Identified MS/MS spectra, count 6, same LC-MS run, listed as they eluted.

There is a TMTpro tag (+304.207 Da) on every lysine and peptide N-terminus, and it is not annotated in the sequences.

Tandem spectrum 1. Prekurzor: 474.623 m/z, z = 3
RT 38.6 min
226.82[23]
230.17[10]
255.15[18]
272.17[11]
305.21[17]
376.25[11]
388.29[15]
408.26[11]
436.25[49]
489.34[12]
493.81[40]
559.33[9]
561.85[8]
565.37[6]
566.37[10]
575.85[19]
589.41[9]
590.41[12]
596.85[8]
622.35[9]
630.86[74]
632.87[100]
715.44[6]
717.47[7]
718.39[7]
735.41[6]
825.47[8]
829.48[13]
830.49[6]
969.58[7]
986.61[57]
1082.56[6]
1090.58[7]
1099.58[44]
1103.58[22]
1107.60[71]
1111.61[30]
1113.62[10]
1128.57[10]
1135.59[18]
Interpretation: MPANKPR
Posterior probability: 90%
Mods: only the fixed ones | Calculated monoisotopic mass: 1420.8470 Da | Cleavages seen: 3 of 6
Assignments:
226.82[23] [n/a]
230.17[10] [n/a]
255.15[18] [y2-NH3]
272.17[11] [y2]
305.21[17] [whole tag]
376.25[11] [n/a]
388.29[15] [n/a]
408.26[11] [a1]
436.25[49] [b1]
489.34[12] [n/a]
493.81[40] [y6^2]
559.33[9] [n/a]
561.85[8] [n/a]
565.37[6] [n/a]
566.37[10] [n/a]
575.85[19] [b5^2]
589.41[9] [n/a]
590.41[12] [n/a]
596.85[8] [n/a]
622.35[9] [n/a]
630.86[74] [n/a]
632.87[100] [n/a]
715.44[6] [int. PANK]
717.47[7] [n/a]
718.39[7] [b4]
735.41[6] [n/a]
825.47[8] [n/a]
829.48[13] [n/a]
830.49[6] [n/a]
969.58[7] [y6-NH3]
986.61[57] [y6]
1082.56[6] [n/a]
1090.58[7] [n/a]
1099.58[44] [n/a]
1103.58[22] [n/a]
1107.60[71] [n/a]
1111.61[30] [n/a]
1113.62[10] [n/a]
1128.57[10] [n/a]
1135.59[18] [n/a]

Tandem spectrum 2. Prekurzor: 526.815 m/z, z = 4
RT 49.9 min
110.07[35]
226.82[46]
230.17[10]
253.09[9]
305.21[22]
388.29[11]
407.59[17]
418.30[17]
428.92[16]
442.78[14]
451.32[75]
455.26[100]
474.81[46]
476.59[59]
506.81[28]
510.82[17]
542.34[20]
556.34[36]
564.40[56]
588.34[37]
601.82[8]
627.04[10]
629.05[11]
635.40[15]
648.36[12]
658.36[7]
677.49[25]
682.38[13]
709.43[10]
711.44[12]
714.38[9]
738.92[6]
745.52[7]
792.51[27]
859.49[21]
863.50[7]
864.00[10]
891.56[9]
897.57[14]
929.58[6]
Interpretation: M[Oxidation]KQYHDLIK
Posterior probability: 99%
Mods: oxidation on M1 | Calculated monoisotopic mass: 2103.2332 Da | Cleavages seen: 7 of 8
Assignments:
110.07[35] [immonium H]
226.82[46] [n/a]
230.17[10] [n/a]
253.09[9] [int. HD]
305.21[22] [whole tag]
388.29[11] [n/a]
407.59[17] [n/a]
418.30[17] [n/a]
428.92[16] [n/a]
442.78[14] [b2^2]
451.32[75] [y1]
455.26[100] [n/a]
474.81[46] [n/a]
476.59[59] [b6^3]
506.81[28] [b3^2]
510.82[17] [precursor-CH4SO^4]
542.34[20] [n/a]
556.34[36] [n/a]
564.40[56] [y2]
588.34[37] [b4^2]
601.82[8] [n/a]
627.04[10] [n/a]
629.05[11] [n/a]
635.40[15] [n/a]
648.36[12] [n/a]
658.36[7] [n/a]
677.49[25] [y3]
682.38[13] [n/a]
709.43[10] [n/a]
711.44[12] [n/a]
714.38[9] [b6^2]
738.92[6] [n/a]
745.52[7] [n/a]
792.51[27] [y4]
859.49[21] [n/a]
863.50[7] [n/a]
864.00[10] [n/a]
891.56[9] [n/a]
897.57[14] [n/a]
929.58[6] [y5]

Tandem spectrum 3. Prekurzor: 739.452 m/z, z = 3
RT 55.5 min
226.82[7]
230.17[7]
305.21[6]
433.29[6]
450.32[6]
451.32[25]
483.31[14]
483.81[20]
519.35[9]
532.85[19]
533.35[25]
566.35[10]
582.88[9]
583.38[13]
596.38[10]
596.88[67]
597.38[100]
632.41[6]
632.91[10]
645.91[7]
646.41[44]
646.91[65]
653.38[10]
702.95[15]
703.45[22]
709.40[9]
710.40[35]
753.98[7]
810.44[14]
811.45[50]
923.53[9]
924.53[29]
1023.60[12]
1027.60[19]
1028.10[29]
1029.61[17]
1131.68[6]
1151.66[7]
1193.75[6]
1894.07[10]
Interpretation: KGATVQVITGSDK
Posterior probability: 99%
Mods: only the fixed ones | Calculated monoisotopic mass: 2215.3358 Da | Cleavages seen: 10 of 12
Assignments:
226.82[7] [n/a]
230.17[7] [n/a]
305.21[6] [whole tag]
433.29[6] [b3^2]
450.32[6] [n/a]
451.32[25] [y1]
483.31[14] [n/a]
483.81[20] [b4^2]
519.35[9] [n/a]
532.85[19] [n/a]
533.35[25] [b5^2]
566.35[10] [y2]
582.88[9] [n/a]
583.38[13] [n/a]
596.38[10] [n/a]
596.88[67] [n/a]
597.38[100] [b6^2]
632.41[6] [n/a]
632.91[10] [n/a]
645.91[7] [n/a]
646.41[44] [n/a]
646.91[65] [b7^2]
653.38[10] [y3]
702.95[15] [n/a]
703.45[22] [b8^2]
709.40[9] [n/a]
710.40[35] [y4]
753.98[7] [b9^2]
810.44[14] [n/a]
811.45[50] [y5]
923.53[9] [n/a]
924.53[29] [y6]
1023.60[12] [y7]
1027.60[19] [n/a]
1028.10[29] [n/a]
1029.61[17] [n/a]
1131.68[6] [n/a]
1151.66[7] [y8]
1193.75[6] [b6]
1894.07[10] [n/a]

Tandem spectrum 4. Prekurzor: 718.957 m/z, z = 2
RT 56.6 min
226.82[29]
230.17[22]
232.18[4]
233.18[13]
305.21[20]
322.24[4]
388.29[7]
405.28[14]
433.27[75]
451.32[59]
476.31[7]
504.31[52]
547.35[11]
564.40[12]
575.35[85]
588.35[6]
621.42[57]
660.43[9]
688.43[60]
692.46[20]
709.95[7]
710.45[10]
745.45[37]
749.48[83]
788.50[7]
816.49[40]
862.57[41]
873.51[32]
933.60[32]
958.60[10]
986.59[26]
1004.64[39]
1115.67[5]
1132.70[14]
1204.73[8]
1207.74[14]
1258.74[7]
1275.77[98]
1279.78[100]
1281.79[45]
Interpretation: QAALGAGLK
Posterior probability: 99%
Mods: only the fixed ones | Calculated monoisotopic mass: 1435.9008 Da | Cleavages seen: 8 of 8
Assignments:
226.82[29] [n/a]
230.17[22] [n/a]
232.18[4] [n/a]
233.18[13] [n/a]
305.21[20] [whole tag]
322.24[4] [n/a]
388.29[7] [n/a]
405.28[14] [a1]
433.27[75] [b1]
451.32[59] [y1]
476.31[7] [a2]
504.31[52] [b2]
547.35[11] [a3]
564.40[12] [y2]
575.35[85] [b3]
588.35[6] [n/a]
621.42[57] [y3]
660.43[9] [a4]
688.43[60] [b4]
692.46[20] [y4]
709.95[7] [precursor-H2O^2]
710.45[10] [precursor-H2O^2 13C]
745.45[37] [b5]
749.48[83] [y5]
788.50[7] [a6]
816.49[40] [b6]
862.57[41] [y6]
873.51[32] [b7]
933.60[32] [y7]
958.60[10] [a8]
986.59[26] [b8]
1004.64[39] [y8]
1115.67[5] [n/a]
1132.70[14] [n/a]
1204.73[8] [n/a]
1207.74[14] [n/a]
1258.74[7] [n/a]
1275.77[98] [n/a]
1279.78[100] [n/a]
1281.79[45] [n/a]

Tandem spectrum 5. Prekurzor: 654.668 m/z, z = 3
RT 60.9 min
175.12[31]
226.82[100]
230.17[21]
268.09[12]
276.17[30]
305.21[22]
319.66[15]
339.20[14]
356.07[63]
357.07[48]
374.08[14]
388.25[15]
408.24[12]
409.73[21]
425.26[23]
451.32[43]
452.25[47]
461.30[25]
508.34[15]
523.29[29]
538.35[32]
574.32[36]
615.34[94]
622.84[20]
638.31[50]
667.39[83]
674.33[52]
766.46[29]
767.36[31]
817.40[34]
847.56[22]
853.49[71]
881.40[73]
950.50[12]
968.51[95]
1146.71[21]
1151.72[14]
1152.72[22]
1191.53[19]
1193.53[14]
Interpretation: M[Oxidation]ADENLDSVEIHLR
Posterior probability: 99%
Mods: oxidation on M1 | Calculated monoisotopic mass: 1960.9849 Da | Cleavages seen: 12 of 13
Assignments:
175.12[31] [y1]
226.82[100] [n/a]
230.17[21] [n/a]
268.09[12] [n/a]
276.17[30] [n/a]
305.21[22] [whole tag]
319.66[15] [n/a]
339.20[14] [n/a]
356.07[63] [n/a]
357.07[48] [n/a]
374.08[14] [n/a]
388.25[15] [n/a]
408.24[12] [y3-NH3]
409.73[21] [n/a]
425.26[23] [y3]
451.32[43] [n/a]
452.25[47] [b1]
461.30[25] [n/a]
508.34[15] [n/a]
523.29[29] [b2]
538.35[32] [y4]
574.32[36] [b3-CH4SO]
615.34[94] [n/a]
622.84[20] [n/a]
638.31[50] [b3]
667.39[83] [y5]
674.33[52] [n/a]
766.46[29] [y6]
767.36[31] [b4]
817.40[34] [b5-CH4SO]
847.56[22] [n/a]
853.49[71] [y7]
881.40[73] [b5]
950.50[12] [y8-H2O]
968.51[95] [y8]
1146.71[21] [n/a]
1151.72[14] [n/a]
1152.72[22] [n/a]
1191.53[19] [n/a]
1193.53[14] [n/a]

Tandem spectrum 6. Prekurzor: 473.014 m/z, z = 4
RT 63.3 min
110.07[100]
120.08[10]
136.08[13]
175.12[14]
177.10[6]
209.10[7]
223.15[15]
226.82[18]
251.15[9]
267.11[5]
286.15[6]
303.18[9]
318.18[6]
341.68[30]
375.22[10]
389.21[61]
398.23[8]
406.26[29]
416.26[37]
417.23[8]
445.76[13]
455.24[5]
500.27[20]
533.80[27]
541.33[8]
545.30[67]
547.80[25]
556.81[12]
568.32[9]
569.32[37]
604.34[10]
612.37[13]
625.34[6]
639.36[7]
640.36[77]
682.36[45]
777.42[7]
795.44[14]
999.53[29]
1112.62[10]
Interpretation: TYAHIGFLHELQR
Posterior probability: 99%
Mods: only the fixed ones | Calculated monoisotopic mass: 1888.0280 Da | Cleavages seen: 11 of 12
Assignments:
110.07[100] [immonium H]
120.08[10] [immonium F]
136.08[13] [immonium Y]
175.12[14] [y1]
177.10[6] [n/a]
209.10[7] [int. AH]
223.15[15] [int. HI-CO]
226.82[18] [n/a]
251.15[9] [int. HI]
267.11[5] [int. HE]
286.15[6] [y2-NH3]
303.18[9] [y2]
318.18[6] [int. IGF]
341.68[30] [y5^2]
375.22[10] [n/a]
389.21[61] [b4^2]
398.23[8] [y6^2]
406.26[29] [b1]
416.26[37] [y3]
417.23[8] [y10^3]
445.76[13] [b5^2]
455.24[5] [int. HIGF]
500.27[20] [y8^2]
533.80[27] [n/a]
541.33[8] [a2]
545.30[67] [y4]
547.80[25] [b7^2]
556.81[12] [y9^2]
568.32[9] [n/a]
569.32[37] [b2]
604.34[10] [b8^2]
612.37[13] [a3]
625.34[6] [y10^2]
639.36[7] [n/a]
640.36[77] [b3]
682.36[45] [y5]
777.42[7] [b4]
795.44[14] [y6]
999.53[29] [y8]
1112.62[10] [y9]

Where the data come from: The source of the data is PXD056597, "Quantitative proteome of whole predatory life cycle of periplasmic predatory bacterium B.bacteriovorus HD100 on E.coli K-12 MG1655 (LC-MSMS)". Species sampled: Bdellovibrio bacteriovorus HD100. The sample: strain: HD100 and K-12 MG1655; material: cell pellet; genotype: wild type; medium: Ca/HEPES buffer. Cleaved with trypsin. Instrument of acquisition: Orbitrap Fusion Lumos.